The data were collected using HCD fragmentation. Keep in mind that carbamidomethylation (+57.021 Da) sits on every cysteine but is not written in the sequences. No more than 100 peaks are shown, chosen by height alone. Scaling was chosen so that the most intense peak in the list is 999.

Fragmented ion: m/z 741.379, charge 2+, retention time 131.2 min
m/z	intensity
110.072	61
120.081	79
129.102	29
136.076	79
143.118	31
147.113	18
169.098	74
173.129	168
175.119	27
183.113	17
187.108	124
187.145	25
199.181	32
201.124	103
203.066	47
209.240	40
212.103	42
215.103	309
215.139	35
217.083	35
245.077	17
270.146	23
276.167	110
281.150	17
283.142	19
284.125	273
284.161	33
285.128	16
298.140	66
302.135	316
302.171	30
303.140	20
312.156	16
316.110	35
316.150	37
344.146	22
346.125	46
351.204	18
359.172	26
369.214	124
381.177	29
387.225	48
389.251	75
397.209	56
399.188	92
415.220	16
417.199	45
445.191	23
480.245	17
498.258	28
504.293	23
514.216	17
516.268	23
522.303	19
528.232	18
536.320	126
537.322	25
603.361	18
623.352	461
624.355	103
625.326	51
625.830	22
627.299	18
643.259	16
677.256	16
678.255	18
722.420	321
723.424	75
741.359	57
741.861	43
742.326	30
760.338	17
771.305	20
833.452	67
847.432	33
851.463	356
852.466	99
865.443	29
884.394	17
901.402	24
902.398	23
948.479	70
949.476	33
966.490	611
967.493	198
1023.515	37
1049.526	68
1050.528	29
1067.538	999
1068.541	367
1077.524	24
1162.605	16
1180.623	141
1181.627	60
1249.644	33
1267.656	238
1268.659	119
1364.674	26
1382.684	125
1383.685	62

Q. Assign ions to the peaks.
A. y2 +RT at 276.167; y3 +L at 389.251; y4 +F at 536.320; y5 +S at 623.352; y6 +V at 722.420; y7 +E at 851.463; y8 +D at 966.490; y9 +T at 1067.538; y10 +L at 1180.623; y11 +S at 1267.656; y12 +D at 1382.684; b2 +VD at 215.103; b3 +S at 302.135; b4 +L at 415.220; b5 +T at 516.268; b7 +DE at 760.338; y7-18 at 833.452; y8-18 at 948.479; y9-18 at 1049.526; y10-18 at 1162.605; y11-18 at 1249.644; y11-18(2+) at 625.326; y12-18 at 1364.674; b3-18 at 284.125; b4-18 at 397.209; b5-18 at 498.258; a2 at 187.108; a4 at 387.225; int SL-28 at 173.129; int SL-18 at 183.113; int LT-28 at 187.145; int SL at 201.124; int DS at 203.066; int LT at 215.139; int TD at 217.083; int DE at 245.077; int SLT-18 at 284.161; int DSL-18 at 298.140; int SLT at 302.171; int DSL at 316.150; int DEV at 344.146; int TDE at 346.125; int DSLT at 417.199; int TDEV at 445.191; int SFLR at 504.293; immonium F at 120.081; b3-18 M+1 at 285.128; b3 M+1 at 303.140; y4 M+1 at 537.322; y5 M+1 at 624.355; y11-18(2+) M+1 at 625.830; y6 M+1 at 723.424; y7 M+1 at 852.466; y8-18 M+1 at 949.476; y8 M+1 at 967.493; y9-18 M+1 at 1050.528; y9 M+1 at 1068.541; y10 M+1 at 1181.627; y11 M+1 at 1268.659; y12 M+1 at 1383.685

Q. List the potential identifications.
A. VDSLTDEVSFLRT
Probability correct: 0.99

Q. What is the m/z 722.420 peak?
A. That peak, m/z 722.420, is y6: the last 6 residues (VSFLRT), charge 1+.

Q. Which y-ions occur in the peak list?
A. y2, y3, y4, y5, y6, y7, y8, y9, y10, y11 and y12.

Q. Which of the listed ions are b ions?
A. b2, b3, b4, b5 and b7.